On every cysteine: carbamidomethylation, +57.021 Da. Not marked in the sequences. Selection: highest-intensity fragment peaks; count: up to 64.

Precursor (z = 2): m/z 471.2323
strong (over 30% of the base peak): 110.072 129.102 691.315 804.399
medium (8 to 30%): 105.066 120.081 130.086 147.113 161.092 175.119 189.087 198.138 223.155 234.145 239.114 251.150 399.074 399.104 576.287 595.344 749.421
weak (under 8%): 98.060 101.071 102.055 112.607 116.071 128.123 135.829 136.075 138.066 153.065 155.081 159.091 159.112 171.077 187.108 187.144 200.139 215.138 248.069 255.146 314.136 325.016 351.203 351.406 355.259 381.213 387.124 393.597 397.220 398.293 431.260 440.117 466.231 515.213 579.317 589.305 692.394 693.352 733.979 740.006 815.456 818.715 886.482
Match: HLDASWGR
Confidence in the match: 0.90
Modifications: none; Elemental formula: C41H60N14O12; Mass error: -1.6 ppm; Measured neutral mass: 940.450 Da; Residues whose order the peaks leave open: A4-G7
Fragment assignments:
Imm-H 110.072
Imm-W 159.091
y1 175.119
a2 223.155
b2 251.150
y5 576.287
y6 691.315
y7 804.399
Probable co-eluting peptide: TSVHTHGPTIFSK [z=3] - y1 147.113, b2 189.087, y2 234.145, y3 381.213, y5 595.344, y6 692.394, y7 749.421, y8 886.482

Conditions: In terms of species, the sample is from Schistosoma mansoni. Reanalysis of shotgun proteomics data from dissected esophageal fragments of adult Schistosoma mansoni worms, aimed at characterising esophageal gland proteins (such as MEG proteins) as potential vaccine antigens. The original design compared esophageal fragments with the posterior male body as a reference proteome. Sample details: material: esophageal fragment of adult worm; time: adult, 45 days after mouse infection. The peptides come from proteins digested with trypsin. Analysis was carried out on Q Exactive HF.